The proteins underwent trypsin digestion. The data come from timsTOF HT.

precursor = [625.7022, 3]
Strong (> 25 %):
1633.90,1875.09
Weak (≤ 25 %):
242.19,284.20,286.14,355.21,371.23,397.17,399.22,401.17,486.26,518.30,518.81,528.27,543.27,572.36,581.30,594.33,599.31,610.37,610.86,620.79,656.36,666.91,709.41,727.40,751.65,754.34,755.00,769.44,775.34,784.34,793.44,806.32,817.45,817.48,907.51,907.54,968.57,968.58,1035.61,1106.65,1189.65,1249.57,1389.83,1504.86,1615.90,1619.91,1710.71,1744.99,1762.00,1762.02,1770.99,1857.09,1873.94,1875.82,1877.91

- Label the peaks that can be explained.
  y5: 572.36
y6: 709.41
y6(2+): 355.21
y8: 907.51
y9: 1035.61
y9(2+): 518.30
y10: 1106.65
y11(2+): 610.37
y12(2+): 666.91
y13: 1389.83
y14: 1504.86
y15: 1633.90
y15(2+): 817.45
y16: 1762.00
b2: 242.19
b3: 371.23
b4: 486.26
b5: 543.27
b6: 656.36
b7: 769.44
b9: 968.58
y7-NH3: 793.44
y15-H2O: 1615.90
y16-NH3: 1744.99
prec: 1875.09
int. GLL: 284.20
int. N(+0.98)GL: 286.14

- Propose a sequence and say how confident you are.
  LKEN(+0.98)GLLAKPTHGNIIR
Est. probability: 99%
Lower-ranked matches: nothing close

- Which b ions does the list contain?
  b2, b3, b4, b5, b6, b7 and b9.

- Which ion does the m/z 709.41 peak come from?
  The peak at m/z 709.41 is assigned to y6, which represents the last 6 residues (HGNIIR), charge 1+.

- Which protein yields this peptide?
  ornithine aminotransferase (rocD, A0A3M7TM28), residues 372 to 388.

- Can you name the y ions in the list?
  y5, y6, y8, y9, y10, y11, y12, y13, y14, y15 and y16.